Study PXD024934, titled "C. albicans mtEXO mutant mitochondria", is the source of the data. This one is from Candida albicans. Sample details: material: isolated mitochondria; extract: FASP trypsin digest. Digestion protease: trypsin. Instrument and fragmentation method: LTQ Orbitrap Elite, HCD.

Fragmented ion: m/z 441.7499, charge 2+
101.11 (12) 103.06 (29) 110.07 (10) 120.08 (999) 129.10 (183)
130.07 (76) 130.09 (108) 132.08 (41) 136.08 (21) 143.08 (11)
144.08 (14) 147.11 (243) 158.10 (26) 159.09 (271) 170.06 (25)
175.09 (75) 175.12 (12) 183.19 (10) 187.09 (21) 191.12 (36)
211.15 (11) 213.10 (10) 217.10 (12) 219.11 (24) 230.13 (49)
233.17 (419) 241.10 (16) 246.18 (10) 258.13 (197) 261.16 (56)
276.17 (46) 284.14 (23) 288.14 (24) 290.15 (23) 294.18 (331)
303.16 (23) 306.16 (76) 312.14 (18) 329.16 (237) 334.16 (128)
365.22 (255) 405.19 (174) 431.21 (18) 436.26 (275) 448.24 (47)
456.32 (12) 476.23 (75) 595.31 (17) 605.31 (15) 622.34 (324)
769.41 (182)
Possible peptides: {"IFWAAFK": "99%"}
Matched intensity: 89%; Cleavages seen: 6 of 6; Protein: Long-chain fatty acid-CoA ligase (FAA4, A0A1D8PU56); Position in protein: 388-394; Organism: Candida albicans; Neutral mass: 881.485 Da; Order not fixed by the main ion series: none
Marked peaks: y1 +K at 147.11, y2 +F at 294.18, y3 +A at 365.22, y4 +A at 436.26, y5 +W at 622.34, y6 +F at 769.41, b2 +IF at 261.16, y1-H2O at 129.10, y1-NH3 at 130.09, y2-H2O at 276.17, y5-NH3 at 605.31, y5-NH3^2 at 303.16, a2 at 233.17, int AA at 143.08, int AF-CO at 191.12, int AF at 219.11, int WA-CO at 230.13, int WA at 258.13, int AAF at 290.15, int FW-CO at 306.16, int WAA at 329.16, int FW at 334.16, int FWA at 405.19, int FWAA at 476.23, immonium K at 101.11, immonium F at 120.08, immonium W at 159.09